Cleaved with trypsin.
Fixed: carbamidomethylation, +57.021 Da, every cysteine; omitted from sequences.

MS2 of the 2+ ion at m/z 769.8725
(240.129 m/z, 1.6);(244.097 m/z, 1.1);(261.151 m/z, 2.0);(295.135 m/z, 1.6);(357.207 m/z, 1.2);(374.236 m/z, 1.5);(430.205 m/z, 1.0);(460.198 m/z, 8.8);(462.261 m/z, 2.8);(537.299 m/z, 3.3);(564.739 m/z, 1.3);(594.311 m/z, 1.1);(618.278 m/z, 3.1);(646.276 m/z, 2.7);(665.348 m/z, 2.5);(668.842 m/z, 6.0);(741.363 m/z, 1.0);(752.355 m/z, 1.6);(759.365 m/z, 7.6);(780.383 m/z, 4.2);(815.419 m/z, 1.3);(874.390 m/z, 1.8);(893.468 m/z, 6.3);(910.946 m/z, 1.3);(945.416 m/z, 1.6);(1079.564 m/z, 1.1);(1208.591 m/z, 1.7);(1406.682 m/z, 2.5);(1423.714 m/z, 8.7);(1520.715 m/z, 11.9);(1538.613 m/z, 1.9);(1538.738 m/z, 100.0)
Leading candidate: DSKEWLDAGYLNK, probability 0.99
Monoisotopic mass: 1537.7413 Da; Error: -7.0 ppm; Explained intensity: 84%; Measured neutral mass: 1537.730 Da; Residues the ladder does not order: N12-K13
Peak labels: 261.15 y2, 357.21 y3-17, 374.24 y3, 460.20 b4, 537.30 y4, 594.31 y5, 646.28 b5, 665.35 y6, 668.84 y11(2+), 741.36 b6-18, 759.37 b6, 780.38 y7, 874.39 b7, 893.47 y8, 945.42 b8, 1079.56 y9, 1208.59 y10, 1406.68 y12-17, 1423.71 y12, 1538.74 prec